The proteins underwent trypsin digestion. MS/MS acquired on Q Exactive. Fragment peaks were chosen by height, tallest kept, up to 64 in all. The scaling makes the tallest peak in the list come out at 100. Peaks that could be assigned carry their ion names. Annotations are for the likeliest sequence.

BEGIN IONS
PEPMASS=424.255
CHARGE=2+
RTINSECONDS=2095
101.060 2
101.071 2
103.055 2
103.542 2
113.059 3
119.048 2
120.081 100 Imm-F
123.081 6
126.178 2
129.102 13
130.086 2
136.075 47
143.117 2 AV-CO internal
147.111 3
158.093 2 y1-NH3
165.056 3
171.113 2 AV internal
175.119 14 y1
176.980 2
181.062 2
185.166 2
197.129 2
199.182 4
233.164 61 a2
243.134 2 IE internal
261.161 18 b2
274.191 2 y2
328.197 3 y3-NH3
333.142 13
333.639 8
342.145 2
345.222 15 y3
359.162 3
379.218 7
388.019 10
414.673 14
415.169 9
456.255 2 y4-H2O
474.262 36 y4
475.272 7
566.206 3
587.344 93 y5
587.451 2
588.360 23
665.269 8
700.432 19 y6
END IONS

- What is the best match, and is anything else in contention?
  1. FLIEAVR	0.99

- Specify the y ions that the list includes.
  y1, y2, y3, y4, y5 and y6.

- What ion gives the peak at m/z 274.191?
  m/z 274.191 is identified as y2, representing the last 2 residues (VR), charge 1+.

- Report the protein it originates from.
  Transcriptional dual regulator GltC (gltC, P20668), residues 131 to 137.

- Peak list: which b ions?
  b2.